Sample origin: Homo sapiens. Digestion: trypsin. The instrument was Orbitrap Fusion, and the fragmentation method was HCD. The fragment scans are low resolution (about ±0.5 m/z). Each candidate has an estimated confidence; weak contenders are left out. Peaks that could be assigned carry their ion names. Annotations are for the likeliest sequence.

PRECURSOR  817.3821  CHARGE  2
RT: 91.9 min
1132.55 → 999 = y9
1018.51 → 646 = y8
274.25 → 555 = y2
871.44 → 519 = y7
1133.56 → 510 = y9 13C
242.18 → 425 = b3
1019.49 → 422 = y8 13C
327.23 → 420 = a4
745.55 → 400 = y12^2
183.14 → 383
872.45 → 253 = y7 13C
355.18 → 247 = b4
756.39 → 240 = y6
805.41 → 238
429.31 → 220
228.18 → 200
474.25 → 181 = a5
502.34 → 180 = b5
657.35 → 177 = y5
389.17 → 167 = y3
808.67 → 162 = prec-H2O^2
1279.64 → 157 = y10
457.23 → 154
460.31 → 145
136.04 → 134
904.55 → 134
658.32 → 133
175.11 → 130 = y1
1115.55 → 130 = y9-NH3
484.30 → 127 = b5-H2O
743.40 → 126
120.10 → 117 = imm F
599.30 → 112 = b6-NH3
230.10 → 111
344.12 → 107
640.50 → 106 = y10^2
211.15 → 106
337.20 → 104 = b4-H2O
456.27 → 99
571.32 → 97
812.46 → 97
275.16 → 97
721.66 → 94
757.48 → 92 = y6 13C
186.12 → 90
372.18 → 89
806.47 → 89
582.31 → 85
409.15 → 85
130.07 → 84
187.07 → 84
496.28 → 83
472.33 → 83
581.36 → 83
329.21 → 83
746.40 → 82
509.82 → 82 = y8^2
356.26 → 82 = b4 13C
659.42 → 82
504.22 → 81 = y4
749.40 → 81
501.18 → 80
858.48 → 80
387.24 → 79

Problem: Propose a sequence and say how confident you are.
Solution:
1. SGPLFNFDVH(ox)DDVR - 90%

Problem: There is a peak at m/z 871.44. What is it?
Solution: The ion at m/z 871.44 is y7, corresponding to the last 7 residues (DVHDDVR), charge 1+.

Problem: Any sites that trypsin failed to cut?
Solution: Missed sites: 0.

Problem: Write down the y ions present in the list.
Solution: y1, y2, y3, y4, y5, y6, y7, y8, y9, y10 and y12.